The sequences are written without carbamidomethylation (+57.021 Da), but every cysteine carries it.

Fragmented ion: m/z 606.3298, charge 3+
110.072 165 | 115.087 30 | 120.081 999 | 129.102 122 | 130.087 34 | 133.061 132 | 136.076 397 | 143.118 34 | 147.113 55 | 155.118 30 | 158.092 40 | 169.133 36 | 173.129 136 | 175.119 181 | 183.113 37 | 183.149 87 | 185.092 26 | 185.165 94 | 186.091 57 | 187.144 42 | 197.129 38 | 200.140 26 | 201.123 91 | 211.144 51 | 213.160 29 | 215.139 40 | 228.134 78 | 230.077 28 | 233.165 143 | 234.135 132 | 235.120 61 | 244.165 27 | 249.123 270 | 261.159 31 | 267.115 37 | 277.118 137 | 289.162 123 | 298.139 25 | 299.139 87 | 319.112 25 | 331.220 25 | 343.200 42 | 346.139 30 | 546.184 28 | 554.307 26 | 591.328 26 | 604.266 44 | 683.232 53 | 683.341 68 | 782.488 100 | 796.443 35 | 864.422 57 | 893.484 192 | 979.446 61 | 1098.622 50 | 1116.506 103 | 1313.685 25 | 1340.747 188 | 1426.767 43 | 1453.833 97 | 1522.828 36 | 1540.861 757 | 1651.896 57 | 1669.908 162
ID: FESLELCRPVLLQGR
Confidence in the match: 99%
Modifications: only the fixed ones; Monoisotopic mass: 1815.9665 Da; Precursor mass error: +0.6 ppm; Bond coverage: 7 of 14; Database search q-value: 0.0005; Neutral mass: 1815.968 Da; Order taken from the database: E5-L6, C7-R8, P9-G14
Marked peaks: 120.08 -> imm F; 158.09 -> y1-17; 169.13 -> int PV-28; 173.13 -> int SL-28; 175.12 -> y1; 183.11 -> int SL-18; 185.17 -> int VL-28; 197.13 -> int PV; 201.12 -> int SL; 213.16 -> int VL; 249.12 -> a2; 277.12 -> b2; 346.14 -> b3-18; 782.49 -> y7; 1098.62 -> y9; 1340.75 -> y11; 1453.83 -> y12; 1540.86 -> y13; 1651.90 -> y14-18; 1669.91 -> y14

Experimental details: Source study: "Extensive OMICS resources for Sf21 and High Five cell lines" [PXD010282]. Species listed for the study: Spodoptera frugiperda and Trichoplusia ni. Experimental condition: strain: Sf21; material: cells; extract: tryptic peptides, high pH reversed-phase prefractionated; method: MaxQuant Andromeda peak list, HCD FTMS. Protease: trypsin. Fragment peaks have been charge-reduced to 1+ wherever their charge could be determined.